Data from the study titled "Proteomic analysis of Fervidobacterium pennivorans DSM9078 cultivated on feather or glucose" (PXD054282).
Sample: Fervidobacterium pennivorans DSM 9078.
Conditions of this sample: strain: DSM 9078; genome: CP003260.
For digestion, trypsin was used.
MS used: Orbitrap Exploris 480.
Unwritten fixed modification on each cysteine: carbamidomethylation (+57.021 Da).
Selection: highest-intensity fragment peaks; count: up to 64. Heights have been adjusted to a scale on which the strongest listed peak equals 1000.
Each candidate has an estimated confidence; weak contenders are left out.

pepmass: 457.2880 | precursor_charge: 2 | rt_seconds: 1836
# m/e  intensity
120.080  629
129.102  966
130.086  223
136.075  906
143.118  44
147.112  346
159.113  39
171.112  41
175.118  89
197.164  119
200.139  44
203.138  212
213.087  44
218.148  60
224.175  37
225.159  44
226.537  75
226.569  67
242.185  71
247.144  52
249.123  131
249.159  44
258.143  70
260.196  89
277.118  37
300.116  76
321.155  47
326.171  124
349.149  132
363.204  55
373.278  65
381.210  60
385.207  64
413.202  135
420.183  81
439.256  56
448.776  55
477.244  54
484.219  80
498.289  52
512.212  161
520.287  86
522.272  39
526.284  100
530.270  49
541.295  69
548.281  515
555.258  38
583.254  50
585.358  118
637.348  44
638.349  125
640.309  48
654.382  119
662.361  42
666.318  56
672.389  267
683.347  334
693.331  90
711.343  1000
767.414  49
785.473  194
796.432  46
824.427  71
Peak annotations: 147.11: y1 | 260.20: y2 | 373.28: y3 | 585.36: y5 | 672.39: y6 | 785.47: y7 | 242.19: b2 | 541.30: b5 | 654.38: b6 | 129.10: y1-H2O | 130.09: y1-NH3 | 224.18: b2-H2O | 225.16: b2-NH3 | 637.35: b6-NH3 | 448.78: parent-NH3²⁺
Candidates, best first: {"KLSPDLIK": "very high, 99%"}
Modifications: none
Elemental formula: C42H76N10O12
Calculated monoisotopic mass: 912.5644 Da
Error: -3.2 ppm
Explained intensity: 29%
Protein: Response regulator with CheY-like receiver domain and winged-helix DNA-binding domain (Ferpe_0988, H9UC55)
Neutral mass: 912.561 Da